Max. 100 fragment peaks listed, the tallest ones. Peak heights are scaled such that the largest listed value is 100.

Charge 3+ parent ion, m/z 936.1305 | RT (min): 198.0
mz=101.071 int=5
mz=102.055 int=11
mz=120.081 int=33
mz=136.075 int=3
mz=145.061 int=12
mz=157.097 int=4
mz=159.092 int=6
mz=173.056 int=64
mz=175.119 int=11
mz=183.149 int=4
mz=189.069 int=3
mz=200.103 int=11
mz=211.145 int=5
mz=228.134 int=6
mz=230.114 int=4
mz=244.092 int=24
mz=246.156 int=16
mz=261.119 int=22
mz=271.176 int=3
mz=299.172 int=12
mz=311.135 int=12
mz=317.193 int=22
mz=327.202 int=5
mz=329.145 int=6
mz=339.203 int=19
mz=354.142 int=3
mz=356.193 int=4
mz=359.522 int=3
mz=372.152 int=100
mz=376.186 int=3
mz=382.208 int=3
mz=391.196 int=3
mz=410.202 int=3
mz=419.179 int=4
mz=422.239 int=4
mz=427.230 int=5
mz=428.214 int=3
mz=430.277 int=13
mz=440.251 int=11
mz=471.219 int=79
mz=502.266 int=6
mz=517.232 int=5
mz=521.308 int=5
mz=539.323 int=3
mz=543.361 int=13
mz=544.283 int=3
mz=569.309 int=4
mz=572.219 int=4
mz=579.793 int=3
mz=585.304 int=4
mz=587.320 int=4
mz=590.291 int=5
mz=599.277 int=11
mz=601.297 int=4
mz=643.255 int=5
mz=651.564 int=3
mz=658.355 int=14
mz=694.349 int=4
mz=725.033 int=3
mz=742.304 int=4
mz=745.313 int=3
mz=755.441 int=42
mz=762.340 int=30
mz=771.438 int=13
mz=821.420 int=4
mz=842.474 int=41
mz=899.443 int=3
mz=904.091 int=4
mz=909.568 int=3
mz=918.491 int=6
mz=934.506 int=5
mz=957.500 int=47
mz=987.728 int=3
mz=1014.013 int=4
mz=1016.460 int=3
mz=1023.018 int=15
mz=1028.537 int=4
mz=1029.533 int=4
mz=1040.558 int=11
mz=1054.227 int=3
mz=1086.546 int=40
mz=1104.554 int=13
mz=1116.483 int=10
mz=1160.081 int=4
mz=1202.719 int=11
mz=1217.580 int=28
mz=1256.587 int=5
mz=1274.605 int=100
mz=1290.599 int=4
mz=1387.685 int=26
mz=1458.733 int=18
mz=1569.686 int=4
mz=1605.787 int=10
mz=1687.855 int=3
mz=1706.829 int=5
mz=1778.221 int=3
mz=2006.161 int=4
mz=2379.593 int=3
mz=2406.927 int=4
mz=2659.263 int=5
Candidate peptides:
1. [Carbamyl]-EAQVQYPLQTFAIGMEDSPDLLAAR, 99%
Elemental formula: C123H192N32O41S | Calculated mass: 2805.3643 Da | Explained intensity: 79% | Bonds covered: 21 of 24 | Species: Homo sapiens
Ions assigned:
b3	372.152
y12	1274.605
b4	471.219
b1	173.056
y9	957.500
y7	755.441
y8	842.474
y10	1086.546
imm(F)	120.081
b6	762.340
y11	1217.580
y13	1387.685
b2	244.092
y3	317.193
internal PLQ	339.203
y14	1458.733
y2	246.156
y19^2+	1023.018
internal PLQTFA	658.355
y5	543.361
y4	430.277
y20^2+	1104.554
a1	145.061
internal AQV	299.172
internal PLQT	440.251
y1	175.119
imm(E)	102.055
internal AQ	200.103
b5	599.277
y15	1605.787
internal QV	228.134
internal QYPL	502.266
y16	1706.829
y12-H2O	1256.587
imm(Q)	101.071
internal AQVQ	427.230
internal PL	211.145
internal PLQTF	587.320
internal PL-CO	183.149
y19-H2O^2+	1014.013
y13^2+	694.349
internal QVQ	356.193
internal QT	230.114
b3-H2O	354.142
internal GM	189.069
internal VQY	391.196
b6-NH3	745.313
imm(Y)	136.075

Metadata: The sample comes from Homo sapiens. Recorded for this sample: material: cells; strain: 143B.TK- and its rho0 derivative (mixed); method: SILAC labelling, Q Exactive; silac mix: rho0 cells versus parental 143B.TK- cells. Cleaved with trypsin. Acquired with HCD fragmentation.